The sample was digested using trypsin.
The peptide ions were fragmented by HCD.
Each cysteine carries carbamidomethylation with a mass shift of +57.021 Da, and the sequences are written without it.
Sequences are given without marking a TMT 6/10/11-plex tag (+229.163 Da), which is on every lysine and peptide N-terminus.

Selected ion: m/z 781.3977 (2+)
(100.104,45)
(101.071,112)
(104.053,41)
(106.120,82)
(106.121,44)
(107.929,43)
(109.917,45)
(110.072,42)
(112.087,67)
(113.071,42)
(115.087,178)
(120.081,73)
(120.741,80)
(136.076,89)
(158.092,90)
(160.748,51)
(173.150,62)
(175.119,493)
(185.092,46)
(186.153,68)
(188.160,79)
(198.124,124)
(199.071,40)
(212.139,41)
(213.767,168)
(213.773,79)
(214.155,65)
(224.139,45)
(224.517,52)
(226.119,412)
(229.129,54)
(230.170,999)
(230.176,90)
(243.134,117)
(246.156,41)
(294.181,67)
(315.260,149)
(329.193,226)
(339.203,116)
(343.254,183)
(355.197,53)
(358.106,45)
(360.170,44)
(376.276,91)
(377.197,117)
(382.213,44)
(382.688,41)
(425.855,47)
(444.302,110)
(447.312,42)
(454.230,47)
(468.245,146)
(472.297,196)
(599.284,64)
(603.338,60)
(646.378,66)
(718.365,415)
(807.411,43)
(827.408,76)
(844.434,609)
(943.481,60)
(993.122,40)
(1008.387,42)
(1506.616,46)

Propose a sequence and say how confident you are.
1) LEMDPQLEMAR (confidence 99%)

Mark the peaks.
175.12 → y1
246.16 → y2
377.20 → y3
844.43 → y7
343.25 → b1
472.30 → b2
603.34 → b3
718.37 → b4
943.48 → b6
158.09 → y1-NH3
229.13 → y2-NH3
360.17 → y3-NH3
827.41 → y7-NH3
315.26 → a1
444.30 → a2
339.20 → int PQL
454.23 → int DPQL
468.25 → int PQLE
599.28 → int PQLEM
101.07 → imm(Q)
104.05 → imm(M)
112.09 → imm(R-NH3)
230.17 → tag ion

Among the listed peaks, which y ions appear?
y1, y2, y3 and y7.